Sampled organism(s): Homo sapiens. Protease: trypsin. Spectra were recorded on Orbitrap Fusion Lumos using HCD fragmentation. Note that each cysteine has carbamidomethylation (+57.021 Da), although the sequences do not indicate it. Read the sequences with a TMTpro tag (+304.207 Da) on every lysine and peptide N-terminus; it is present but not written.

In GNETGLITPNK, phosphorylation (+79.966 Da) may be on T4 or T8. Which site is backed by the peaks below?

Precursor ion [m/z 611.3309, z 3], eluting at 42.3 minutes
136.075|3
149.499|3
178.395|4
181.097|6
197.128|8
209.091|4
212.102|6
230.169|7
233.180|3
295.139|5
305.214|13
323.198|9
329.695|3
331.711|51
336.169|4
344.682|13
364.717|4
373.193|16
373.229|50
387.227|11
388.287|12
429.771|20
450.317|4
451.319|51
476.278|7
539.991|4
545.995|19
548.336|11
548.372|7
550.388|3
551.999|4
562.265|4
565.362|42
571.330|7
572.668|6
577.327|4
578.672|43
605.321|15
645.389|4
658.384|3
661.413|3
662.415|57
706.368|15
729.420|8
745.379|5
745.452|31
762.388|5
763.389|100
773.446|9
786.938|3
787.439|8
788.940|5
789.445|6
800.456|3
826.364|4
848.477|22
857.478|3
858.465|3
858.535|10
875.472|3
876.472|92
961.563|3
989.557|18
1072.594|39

There is a fit between b5 at 763.389, b6 at 876.472 and b7 at 989.557 and T8, and none between b5 at 763.389, b6 at 876.472 and b7 at 989.557 and T4. T8 bears the modification, and the peptide is GNETGLIT(+79.97)PNK.

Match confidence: almost certain
Annotated peaks: 451.32 (y1) | 565.36 (y2) | 662.42 (y3) | 331.71 (y3²⁺) | 476.28 (b2) | 605.32 (b3) | 706.37 (b4) | 763.39 (b5) | 876.47 (b6) | 989.56 (b7) | 548.34 (y2-NH3) | 645.39 (y3-NH3) | 323.20 (y3-NH3²⁺) | 745.45 (y4-H3PO4) | 373.23 (y4-H3PO4²⁺) | 858.54 (y5-H3PO4) | 429.77 (y5-H3PO4²⁺) | 745.38 (b5-H2O) | 858.47 (b6-H2O) | 1072.59 (b8-H3PO4) | 577.33 (a3) | 848.48 (a6) | 961.56 (a7) | 578.67 (p-H3PO4³⁺) | 212.10 (PN internal) | 305.21 (intact tag)